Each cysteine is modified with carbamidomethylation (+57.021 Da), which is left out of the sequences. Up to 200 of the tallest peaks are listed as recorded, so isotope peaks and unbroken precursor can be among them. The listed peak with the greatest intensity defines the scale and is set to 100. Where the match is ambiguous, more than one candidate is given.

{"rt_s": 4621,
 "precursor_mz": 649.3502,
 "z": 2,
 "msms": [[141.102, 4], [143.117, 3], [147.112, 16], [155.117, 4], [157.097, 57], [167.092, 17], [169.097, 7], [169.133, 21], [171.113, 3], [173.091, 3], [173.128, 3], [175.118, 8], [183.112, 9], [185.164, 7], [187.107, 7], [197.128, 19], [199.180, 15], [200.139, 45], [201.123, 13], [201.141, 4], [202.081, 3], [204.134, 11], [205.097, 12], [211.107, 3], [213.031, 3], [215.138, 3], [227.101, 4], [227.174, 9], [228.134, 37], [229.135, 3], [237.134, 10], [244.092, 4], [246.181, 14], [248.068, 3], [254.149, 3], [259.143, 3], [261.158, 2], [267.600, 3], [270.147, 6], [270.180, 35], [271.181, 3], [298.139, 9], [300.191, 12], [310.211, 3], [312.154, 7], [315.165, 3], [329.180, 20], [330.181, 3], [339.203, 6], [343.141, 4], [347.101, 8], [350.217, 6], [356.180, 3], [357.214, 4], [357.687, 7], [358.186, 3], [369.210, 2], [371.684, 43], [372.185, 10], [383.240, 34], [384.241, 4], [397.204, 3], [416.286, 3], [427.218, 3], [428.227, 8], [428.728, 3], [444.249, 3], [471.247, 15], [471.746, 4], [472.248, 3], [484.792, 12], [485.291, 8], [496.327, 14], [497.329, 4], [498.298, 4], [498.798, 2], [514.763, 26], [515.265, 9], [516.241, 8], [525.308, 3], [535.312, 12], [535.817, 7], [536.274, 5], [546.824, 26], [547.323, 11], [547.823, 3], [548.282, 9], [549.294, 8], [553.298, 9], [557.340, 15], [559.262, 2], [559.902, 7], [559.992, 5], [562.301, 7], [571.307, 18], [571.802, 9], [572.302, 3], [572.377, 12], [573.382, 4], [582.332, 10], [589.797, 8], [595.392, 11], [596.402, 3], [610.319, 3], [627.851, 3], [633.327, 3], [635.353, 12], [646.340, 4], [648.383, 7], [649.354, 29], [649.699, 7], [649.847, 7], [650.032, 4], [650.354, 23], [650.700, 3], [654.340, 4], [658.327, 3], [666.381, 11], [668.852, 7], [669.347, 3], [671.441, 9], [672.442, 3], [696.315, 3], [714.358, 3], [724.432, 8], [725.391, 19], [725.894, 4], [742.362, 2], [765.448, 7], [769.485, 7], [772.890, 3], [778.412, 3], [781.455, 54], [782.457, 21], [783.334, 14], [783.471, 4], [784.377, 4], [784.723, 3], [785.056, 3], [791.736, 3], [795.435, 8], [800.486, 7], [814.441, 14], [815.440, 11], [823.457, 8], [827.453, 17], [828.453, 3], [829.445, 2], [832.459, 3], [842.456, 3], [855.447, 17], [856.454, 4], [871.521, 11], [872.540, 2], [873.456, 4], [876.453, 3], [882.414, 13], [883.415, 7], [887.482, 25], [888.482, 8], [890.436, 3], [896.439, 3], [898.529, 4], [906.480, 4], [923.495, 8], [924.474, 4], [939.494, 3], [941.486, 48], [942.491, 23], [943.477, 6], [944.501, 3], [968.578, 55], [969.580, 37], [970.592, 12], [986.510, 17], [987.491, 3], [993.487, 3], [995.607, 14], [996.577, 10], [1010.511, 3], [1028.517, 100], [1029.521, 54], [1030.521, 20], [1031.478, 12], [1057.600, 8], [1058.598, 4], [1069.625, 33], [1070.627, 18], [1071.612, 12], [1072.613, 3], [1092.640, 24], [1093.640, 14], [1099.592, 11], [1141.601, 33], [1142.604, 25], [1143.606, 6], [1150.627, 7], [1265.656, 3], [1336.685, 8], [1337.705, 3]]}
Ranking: {"(carb)-ILSCGEVIHVK": "high, 99%"}
Mass error: -0.1 ppm
Protein match: Inorganic pyrophosphatase 2, mitochondrial (PPA2, Q9H2U2)
Protein positions: 177-187
Protein's organism: Homo sapiens
Peak assignments: 147.112 = y1+, 246.181 = y2+, 383.240 = y3+, 496.327 = y4+, 595.392 = y5+, 724.432 = y6+, 781.455 = y7+, 941.486 = y8+, 471.247 = y8++, 1028.517 = y9+, 514.763 = y9++, 1141.601 = y10+, 571.307 = y10++, 157.097 = b1+, 270.180 = b2+, 357.214 = b3+, 1010.511 = y9-H2O+, 562.301 = y10-H2O++, 339.203 = b3-H2O+, 347.101 = int CGE, 350.217 = int VIH, 271.181 = b2+ isotope, 384.241 = y3+ isotope, 471.746 = y8++ isotope, 472.248 = y8++ 2nd isotope, 497.329 = y4+ isotope, 515.265 = y9++ isotope, 596.402 = y5+ isotope, 782.457 = y7+ isotope, 942.491 = y8+ isotope, 1029.521 = y9+ isotope, 1030.521 = y9+ 2nd isotope, 1142.604 = y10+ isotope, 1143.606 = y10+ 2nd isotope

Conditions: The sample comes from Homo sapiens. Recorded for this sample: strain: NB4; material: cells; medium: RPMI-1640; method: label-free nanoLC-MS/MS, Q Exactive, Top10 HCD. Digested with trypsin. MS/MS fragmentation: HCD.